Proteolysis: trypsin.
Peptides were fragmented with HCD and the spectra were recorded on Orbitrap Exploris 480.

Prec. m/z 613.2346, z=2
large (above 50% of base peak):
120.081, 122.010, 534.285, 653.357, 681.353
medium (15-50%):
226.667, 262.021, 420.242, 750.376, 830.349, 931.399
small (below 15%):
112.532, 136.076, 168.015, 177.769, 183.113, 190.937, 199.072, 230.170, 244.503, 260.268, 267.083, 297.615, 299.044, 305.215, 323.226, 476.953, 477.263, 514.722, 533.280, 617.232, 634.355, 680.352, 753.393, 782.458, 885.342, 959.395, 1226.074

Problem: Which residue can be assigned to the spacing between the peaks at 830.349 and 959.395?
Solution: A difference of 129.046 is observed; it matches glutamate (E), residue mass 129.043.

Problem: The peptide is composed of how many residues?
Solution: Residue count: 8.

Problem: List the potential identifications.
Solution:
- [+304.2071]-DGGFC[+45.9877]EVC[+45.9877] - secure

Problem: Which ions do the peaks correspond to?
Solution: 168.015 (y1) | 267.083 (y2) | 420.242 (b1) | 477.263 (b2) | 534.285 (b3) | 681.353 (b4) | 830.349 (b5) | 959.395 (b6) | 653.357 (a4) | 931.399 (a6) | 120.081 (imm F) | 305.215 (tag ion)

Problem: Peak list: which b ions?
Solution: b1, b2, b3, b4, b5 and b6.

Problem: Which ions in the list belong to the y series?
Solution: y1 and y2.

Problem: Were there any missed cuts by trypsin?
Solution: None.